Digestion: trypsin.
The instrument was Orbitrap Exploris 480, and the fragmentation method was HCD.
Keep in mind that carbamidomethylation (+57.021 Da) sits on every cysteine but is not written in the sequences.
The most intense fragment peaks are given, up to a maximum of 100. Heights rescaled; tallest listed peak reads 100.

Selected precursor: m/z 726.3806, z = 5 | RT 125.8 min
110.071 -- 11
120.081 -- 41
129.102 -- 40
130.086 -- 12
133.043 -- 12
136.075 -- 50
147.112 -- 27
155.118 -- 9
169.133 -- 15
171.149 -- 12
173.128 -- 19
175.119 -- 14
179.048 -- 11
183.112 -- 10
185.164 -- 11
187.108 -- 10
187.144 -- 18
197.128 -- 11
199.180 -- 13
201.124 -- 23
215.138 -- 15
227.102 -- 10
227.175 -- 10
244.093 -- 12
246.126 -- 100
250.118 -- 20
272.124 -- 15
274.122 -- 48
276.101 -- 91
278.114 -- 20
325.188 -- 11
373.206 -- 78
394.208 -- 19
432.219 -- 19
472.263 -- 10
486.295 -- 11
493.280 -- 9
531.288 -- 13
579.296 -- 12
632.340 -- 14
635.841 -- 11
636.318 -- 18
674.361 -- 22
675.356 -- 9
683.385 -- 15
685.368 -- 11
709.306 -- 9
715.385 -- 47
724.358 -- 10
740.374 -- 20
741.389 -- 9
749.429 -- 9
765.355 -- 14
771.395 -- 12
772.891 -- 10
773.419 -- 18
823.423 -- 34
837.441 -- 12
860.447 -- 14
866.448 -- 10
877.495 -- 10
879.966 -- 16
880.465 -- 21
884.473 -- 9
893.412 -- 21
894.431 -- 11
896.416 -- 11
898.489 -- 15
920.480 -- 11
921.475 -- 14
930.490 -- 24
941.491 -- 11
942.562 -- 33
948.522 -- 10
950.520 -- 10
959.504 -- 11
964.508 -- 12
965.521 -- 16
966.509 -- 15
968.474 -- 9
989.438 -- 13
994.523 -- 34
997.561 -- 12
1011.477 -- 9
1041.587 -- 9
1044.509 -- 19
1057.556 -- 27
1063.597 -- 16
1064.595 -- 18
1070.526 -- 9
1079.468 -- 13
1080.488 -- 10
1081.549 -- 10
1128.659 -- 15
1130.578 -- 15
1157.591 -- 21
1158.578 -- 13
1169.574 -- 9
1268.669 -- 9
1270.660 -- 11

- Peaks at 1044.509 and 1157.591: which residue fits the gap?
  With a residue mass of 113.084, leucine or isoleucine (L/I) matches the gap of 113.082.

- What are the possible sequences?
  #1 CIVVEEGKEILVGDVGATITDPFKHFVGMLPEK (high)

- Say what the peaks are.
  H immonium: 110.071
F immonium: 120.081
y1-H2O+: 129.102
y1-NH3+: 130.086
a1+: 133.043
y1+: 147.112
y3++: 187.108
a2+: 246.126
internal VGD: 272.124
b2+: 274.122
y3+: 373.206
b4+: 472.263
y4+: 486.295
b10++: 579.296
b11++: 635.841
y6+: 674.361
b12++: 685.368
y12++: 715.385
b14++: 771.395
y13++: 772.891
y7+: 773.419
y14++: 823.423
y15++: 879.966
y15++ iso1: 880.465
y8+: 920.480
y16-H2O++: 921.475
y16++: 930.490
y18++: 994.523
b9+: 1044.509
y9+: 1057.556
b10+: 1157.591
b11+: 1270.660

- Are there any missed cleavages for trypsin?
  The number of missed sites is 2: after K8 and K24.